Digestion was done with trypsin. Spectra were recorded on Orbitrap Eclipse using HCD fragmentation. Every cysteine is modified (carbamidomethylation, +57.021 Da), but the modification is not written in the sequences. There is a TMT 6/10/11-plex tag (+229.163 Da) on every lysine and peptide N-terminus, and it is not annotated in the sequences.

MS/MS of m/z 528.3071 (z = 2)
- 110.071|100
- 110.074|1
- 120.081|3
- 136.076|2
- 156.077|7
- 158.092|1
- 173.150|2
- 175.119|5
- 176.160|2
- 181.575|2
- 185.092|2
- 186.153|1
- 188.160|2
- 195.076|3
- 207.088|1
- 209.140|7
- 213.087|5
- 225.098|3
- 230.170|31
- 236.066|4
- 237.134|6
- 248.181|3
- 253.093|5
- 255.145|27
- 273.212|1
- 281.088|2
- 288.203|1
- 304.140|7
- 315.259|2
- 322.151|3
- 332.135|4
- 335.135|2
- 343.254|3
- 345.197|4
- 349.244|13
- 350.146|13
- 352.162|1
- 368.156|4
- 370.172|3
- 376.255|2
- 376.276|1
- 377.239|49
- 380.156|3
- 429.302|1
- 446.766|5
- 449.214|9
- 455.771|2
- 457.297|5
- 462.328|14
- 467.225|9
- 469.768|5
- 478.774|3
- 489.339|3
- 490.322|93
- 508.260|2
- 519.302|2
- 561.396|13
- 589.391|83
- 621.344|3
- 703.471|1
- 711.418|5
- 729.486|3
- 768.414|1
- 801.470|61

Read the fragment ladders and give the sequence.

The uncharged mass of the precursor at m/z 528.3071 (2+) is 1054.600 Da.

From the C-terminus, the y series, with water plus one proton (19.018) as its origin:
y2 255.145: +236.127 = tentatively H + V, order unknown
y3 370.172: +115.027 = D
y4 467.225: +97.053 = P
What is left from the last y ion to MH+: 588.38 = an unassigned stretch

Stepping through the b ions from the N-terminus, beginning from a proton (1.007):
b1 377.239: +376.232 = F with the terminal +229.16
b2 490.322: +113.083 = L/I
b3 589.391: +99.069 = V
b5 801.470: +212.079 = tentatively D + P, order unknown
Remainder from the last b ion to MH+ minus water: 236.13 = tentatively H + V, order unknown

These steps get as far as FLVPD[gap 236.127], leaving the gaps open. Read L as L or I.

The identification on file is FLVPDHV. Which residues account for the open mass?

236.127 = HV (calculated 236.127)
Total: 1054.601 Da calculated, 1054.600 Da from the precursor.

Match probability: 0.99
Fragment annotation: 110.071: imm. H; 120.081: imm. F; 185.092: int(PD-CO); 213.087: int(PD); 225.098: int(DH-CO); 230.170: cleaved tag; 237.134: y2-H2O; 253.093: int(DH); 255.145: y2; 349.244: a1; 350.146: int(PDH); 352.162: y3-H2O; 370.172: y3; 377.239: b1; 449.214: y4-H2O; 462.328: a2; 467.225: y4; 469.768: b6++; 490.322: b2; 519.302: p-H2O++; 561.396: a3; 589.391: b3; 801.470: b5